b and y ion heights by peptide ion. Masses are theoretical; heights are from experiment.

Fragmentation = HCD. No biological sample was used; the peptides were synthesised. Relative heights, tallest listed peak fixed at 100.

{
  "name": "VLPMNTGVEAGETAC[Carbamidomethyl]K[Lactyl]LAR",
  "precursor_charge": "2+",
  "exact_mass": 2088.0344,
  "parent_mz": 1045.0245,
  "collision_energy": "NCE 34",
  "ions": [[175.12, 100, "y1"], [213.16, 25, "b2"], [1077.54, 40, "y9"], [1433.71, 52, "y13"]]
}

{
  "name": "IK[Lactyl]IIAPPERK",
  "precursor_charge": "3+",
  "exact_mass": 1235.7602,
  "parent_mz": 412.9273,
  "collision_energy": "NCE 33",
  "ions": [[147.11, 16, "y1"], [265.16, 6, "y4^2"], [303.21, 9, "y2"], [313.68, 25, "y5^2"], [314.21, 70, "b2"], [349.20, 1, "y6^2"], [427.29, 58, "b3"], [432.26, 6, "y3"], [529.31, 100, "y4"], [540.38, 11, "b4"], [611.41, 3, "b5"], [626.36, 43, "y5"], [697.40, 17, "y6"], [810.48, 8, "y7"]]
}

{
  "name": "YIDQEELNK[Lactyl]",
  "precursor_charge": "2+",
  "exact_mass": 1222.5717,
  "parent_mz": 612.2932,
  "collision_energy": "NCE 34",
  "ions": [[219.13, 2, "y1"], [277.15, 15, "b2"], [392.18, 4, "b3"], [575.30, 13, "y4"], [704.35, 14, "y5"], [832.40, 12, "y6"], [947.43, 100, "y7"], [1060.52, 15, "y8"]]
}

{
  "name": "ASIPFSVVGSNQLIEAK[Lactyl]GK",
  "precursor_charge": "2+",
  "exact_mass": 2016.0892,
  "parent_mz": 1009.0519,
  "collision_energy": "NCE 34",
  "ions": [[147.11, 9, "y1"], [159.08, 3, "b2"], [204.13, 24, "y2"], [272.16, 5, "b3"], [369.21, 3, "b4"], [404.25, 35, "y3"], [475.29, 40, "y4"], [604.33, 52, "y5"], [717.41, 32, "y6"], [824.95, 2, "y15^2"], [830.50, 17, "y7"], [873.48, 7, "y16^2"], [958.56, 6, "y8"], [1072.60, 17, "y9"], [1159.63, 22, "y10"], [1216.65, 100, "y11"], [1315.72, 72, "y12"], [1414.79, 15, "y13"], [1501.82, 21, "y14"], [1648.89, 5, "y15"], [1745.94, 14, "y16"]]
}

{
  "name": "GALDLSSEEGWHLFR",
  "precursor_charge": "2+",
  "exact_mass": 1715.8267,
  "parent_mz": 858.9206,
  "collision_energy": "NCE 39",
  "ions": [[129.07, 15, "b2"], [175.12, 31, "y1"], [242.15, 39, "b3"], [322.19, 28, "y2"], [357.18, 50, "b4"], [435.27, 28, "y3"], [470.26, 2, "b5"], [572.33, 36, "y4"], [624.29, 3, "y10^2"], [758.41, 14, "y5"], [815.43, 67, "y6"], [944.47, 39, "y7"], [1073.52, 28, "y8"], [1160.55, 54, "y9"], [1247.58, 100, "y10"], [1360.66, 26, "y11"], [1475.69, 15, "y12"]]
}